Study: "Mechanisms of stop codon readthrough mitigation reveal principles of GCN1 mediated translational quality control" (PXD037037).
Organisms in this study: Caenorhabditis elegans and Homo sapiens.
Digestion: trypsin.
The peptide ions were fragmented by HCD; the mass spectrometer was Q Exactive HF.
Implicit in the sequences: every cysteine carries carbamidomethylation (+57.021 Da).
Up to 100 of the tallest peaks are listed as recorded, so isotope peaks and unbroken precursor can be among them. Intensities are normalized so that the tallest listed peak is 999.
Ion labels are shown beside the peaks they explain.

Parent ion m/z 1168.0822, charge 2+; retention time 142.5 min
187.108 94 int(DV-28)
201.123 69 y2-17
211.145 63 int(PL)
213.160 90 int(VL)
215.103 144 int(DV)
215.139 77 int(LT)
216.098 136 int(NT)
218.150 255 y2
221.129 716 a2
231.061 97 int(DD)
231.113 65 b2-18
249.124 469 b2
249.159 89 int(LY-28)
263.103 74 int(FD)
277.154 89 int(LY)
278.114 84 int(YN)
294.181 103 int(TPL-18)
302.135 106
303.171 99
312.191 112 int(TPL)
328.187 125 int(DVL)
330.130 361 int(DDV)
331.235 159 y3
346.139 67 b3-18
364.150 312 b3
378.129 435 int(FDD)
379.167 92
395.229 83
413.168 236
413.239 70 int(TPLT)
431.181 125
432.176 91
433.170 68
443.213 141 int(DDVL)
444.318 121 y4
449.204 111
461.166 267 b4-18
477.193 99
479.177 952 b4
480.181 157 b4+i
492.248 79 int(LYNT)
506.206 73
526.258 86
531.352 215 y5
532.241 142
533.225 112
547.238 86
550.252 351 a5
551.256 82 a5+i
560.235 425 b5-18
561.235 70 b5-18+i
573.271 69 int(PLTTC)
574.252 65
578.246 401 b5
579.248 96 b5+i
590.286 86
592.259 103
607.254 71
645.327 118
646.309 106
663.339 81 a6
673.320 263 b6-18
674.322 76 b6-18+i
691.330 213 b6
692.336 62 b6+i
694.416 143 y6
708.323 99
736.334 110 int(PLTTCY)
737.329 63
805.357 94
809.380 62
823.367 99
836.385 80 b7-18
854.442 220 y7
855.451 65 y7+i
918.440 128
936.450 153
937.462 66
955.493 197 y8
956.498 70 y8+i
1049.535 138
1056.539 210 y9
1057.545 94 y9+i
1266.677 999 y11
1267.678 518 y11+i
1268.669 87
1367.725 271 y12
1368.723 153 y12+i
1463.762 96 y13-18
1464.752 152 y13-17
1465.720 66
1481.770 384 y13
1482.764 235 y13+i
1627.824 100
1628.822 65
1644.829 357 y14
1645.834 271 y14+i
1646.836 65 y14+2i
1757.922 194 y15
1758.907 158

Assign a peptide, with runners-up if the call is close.
TFDDVLYNTPLTTCYSLIAK
How sure: 99%

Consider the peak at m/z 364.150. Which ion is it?
The peak at m/z 364.150 belongs to b3, i.e. the first 3 residues (TFD), charge 1+.

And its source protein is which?
Vitellogenin-1 (vit-1, P55155, Caenorhabditis elegans), residues 1321 to 1340; it is shared, with other genes numbering 1.

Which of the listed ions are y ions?
y2, y3, y4, y5, y6, y7, y8, y9, y11, y12, y13, y14 and y15.